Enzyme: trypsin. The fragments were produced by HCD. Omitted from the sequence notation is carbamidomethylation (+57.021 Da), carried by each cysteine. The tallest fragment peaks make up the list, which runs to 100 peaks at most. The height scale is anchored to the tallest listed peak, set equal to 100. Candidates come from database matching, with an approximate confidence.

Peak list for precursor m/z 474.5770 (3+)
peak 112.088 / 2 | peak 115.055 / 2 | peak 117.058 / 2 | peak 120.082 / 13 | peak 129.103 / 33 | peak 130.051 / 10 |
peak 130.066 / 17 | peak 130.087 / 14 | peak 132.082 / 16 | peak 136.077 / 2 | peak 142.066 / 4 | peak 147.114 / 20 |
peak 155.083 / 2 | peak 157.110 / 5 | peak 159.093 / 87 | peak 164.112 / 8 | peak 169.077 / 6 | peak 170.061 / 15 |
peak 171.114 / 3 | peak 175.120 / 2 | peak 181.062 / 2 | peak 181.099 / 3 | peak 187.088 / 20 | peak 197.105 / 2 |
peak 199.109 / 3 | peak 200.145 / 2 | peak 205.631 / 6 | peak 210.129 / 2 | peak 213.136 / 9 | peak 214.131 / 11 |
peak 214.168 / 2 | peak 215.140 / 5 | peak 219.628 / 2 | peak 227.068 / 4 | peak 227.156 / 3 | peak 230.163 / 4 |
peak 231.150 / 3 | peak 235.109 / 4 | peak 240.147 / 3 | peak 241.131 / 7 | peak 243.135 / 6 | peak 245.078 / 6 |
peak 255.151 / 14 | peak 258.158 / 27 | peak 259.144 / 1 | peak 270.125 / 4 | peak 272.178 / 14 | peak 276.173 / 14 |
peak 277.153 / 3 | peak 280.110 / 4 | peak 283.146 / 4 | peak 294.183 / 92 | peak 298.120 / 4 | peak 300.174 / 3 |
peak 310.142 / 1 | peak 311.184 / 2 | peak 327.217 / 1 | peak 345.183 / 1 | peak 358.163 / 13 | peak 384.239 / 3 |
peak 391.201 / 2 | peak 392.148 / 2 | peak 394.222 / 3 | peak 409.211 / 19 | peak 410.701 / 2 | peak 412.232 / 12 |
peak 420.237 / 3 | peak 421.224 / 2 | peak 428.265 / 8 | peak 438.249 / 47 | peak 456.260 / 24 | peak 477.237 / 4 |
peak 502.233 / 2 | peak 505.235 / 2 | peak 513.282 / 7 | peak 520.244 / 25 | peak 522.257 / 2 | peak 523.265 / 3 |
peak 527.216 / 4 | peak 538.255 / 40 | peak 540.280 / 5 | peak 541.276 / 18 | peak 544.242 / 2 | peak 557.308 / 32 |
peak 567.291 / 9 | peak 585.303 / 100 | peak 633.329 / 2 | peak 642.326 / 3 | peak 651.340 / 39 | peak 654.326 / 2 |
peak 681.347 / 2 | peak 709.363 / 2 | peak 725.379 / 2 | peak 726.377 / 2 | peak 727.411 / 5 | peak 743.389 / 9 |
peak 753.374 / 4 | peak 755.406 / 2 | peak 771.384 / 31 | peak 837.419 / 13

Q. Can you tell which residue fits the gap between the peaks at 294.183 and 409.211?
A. Observed 115.028, residue mass 115.027, matched to aspartate (D).

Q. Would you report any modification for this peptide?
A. Yes, it carries deamidation on Q8.

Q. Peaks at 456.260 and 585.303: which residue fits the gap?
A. That is a gap of 129.043, so it matches glutamate (E) (residue mass 129.043).

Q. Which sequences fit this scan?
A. RTPTEWIQ[Deamidated]DFK, 0.99

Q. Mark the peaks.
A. 112.088: imm R-NH3 | 120.082: imm F | 129.103: y(1)-H2O | 130.087: y(1)-NH3 | 147.114: y(1) | 159.093: imm W | 171.114: int TP-CO | 181.099: int TP-H2O | 199.109: int TP | 215.140: int IQ[Deamidated]-CO | 219.628: b(4)-H2O^2 | 230.163: a(2) | 240.147: b(2)-H2O | 241.131: b(2)-NH3 | 243.135: int IQ[Deamidated] | 245.078: int Q[Deamidated]D | 258.158: b(2) | 272.178: int WI-CO | 276.173: y(2)-H2O | 294.183: y(2) | 300.174: int WI | 327.217: a(3) | 358.163: int IQ[Deamidated]D | 391.201: y(3)-H2O | 392.148: int Q[Deamidated]DF | 409.211: y(3) | 410.701: y(6)-NH3^2 | 428.265: a(4) | 438.249: b(4)-H2O | 456.260: b(4) | 505.235: int IQ[Deamidated]DF | 520.244: y(4)-H2O | 538.255: y(4) | 544.242: int WIQ[Deamidated]D | 557.308: a(5) | 567.291: b(5)-H2O | 585.303: b(5) | 633.329: y(5)-H2O | 651.340: y(5) | 743.389: a(6) | 753.374: b(6)-H2O | 771.384: b(6) | 837.419: y(6)

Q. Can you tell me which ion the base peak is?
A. The identity of the m/z 585.303 peak is b(5): the first 5 residues (RTPTE), charge 1+.

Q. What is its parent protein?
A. Acyl-coenzyme A thioesterase THEM4 (THEM4, Q5T1C6), residues 81 to 91.